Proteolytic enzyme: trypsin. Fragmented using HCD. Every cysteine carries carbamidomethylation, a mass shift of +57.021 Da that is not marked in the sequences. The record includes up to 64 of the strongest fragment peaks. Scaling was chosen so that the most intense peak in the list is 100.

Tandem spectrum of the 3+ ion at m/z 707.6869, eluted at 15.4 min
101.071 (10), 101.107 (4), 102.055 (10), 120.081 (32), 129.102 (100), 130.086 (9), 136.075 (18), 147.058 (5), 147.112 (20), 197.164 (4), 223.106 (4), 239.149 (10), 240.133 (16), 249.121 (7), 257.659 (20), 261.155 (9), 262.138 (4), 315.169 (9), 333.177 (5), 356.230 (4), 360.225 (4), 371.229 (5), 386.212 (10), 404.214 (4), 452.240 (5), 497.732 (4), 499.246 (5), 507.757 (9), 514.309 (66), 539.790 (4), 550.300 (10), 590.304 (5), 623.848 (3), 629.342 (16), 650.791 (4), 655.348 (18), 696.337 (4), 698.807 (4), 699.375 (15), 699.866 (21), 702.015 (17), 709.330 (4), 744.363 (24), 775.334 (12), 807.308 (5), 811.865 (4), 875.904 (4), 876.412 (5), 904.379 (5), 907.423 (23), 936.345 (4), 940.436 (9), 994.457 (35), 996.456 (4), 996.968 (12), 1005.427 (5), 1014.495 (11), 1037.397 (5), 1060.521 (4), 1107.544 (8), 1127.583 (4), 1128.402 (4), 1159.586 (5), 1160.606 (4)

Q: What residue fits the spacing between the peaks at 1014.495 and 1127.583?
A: The distance between the peaks is 113.088, which fits the residue mass of leucine or isoleucine (L/I), 113.084.

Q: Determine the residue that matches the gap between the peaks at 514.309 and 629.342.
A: The observed gap, 115.033, agrees with the residue mass of aspartate (D), 115.027.

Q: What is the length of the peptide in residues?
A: 17 amino acid residues.

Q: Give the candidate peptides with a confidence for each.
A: KIEKEEEQLSYDDPNRK, 99%

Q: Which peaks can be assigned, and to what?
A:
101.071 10 immonium Q
101.107 4 a1
102.055 10 immonium E
120.081 32 ?
129.102 100 y1-H2O
130.086 9 y1-NH3
136.075 18 immonium Y
147.058 5 ?
147.112 20 y1
197.164 4 ?
223.106 4 ?
239.149 10 ?
240.133 16 ?
249.121 7 ?
257.659 20 y4^2+
261.155 9 ?
262.138 4 ?
315.169 9 y5^2+
333.177 5 ?
356.230 4 ?
360.225 4 ?
371.229 5 b3
386.212 10 ?
404.214 4 ?
452.240 5 ?
497.732 4 y8^2+
499.246 5 b8-NH3^2+
507.757 9 b8^2+
514.309 66 y4
539.790 4 ?
550.300 10 ?
590.304 5 ?
623.848 3 ?
629.342 16 y5
650.791 4 ?
655.348 18 ?
696.337 4 ?
698.807 4 ?
699.375 15 ?
699.866 21 ?
702.015 17 precursor-NH3^3+
709.330 4 ?
744.363 24 y6
775.334 12 ?
807.308 5 ?
811.865 4 y13^2+
875.904 4 y14^2+
876.412 5 y14^2+ iso1
904.379 5 ?
907.423 23 y7
936.345 4 ?
940.436 9 y15^2+
994.457 35 y8
996.456 4 ?
996.968 12 y16^2+
1005.427 5 ?
1014.495 11 b8
1037.397 5 ?
1060.521 4 ?
1107.544 8 y9
1127.583 4 b9
1128.402 4 ?
1159.586 5 ?
1160.606 4 ?

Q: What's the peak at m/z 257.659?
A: The m/z 257.659 peak is y4^2+, meaning the last 4 residues (PNRK), charge 2+.

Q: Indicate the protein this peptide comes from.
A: Intraflagellar transport protein 70A (IFT70A, Q86WT1), residues 523 to 539.

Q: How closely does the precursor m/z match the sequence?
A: Calculated m/z: 707.6868; error: +0.1 ppm.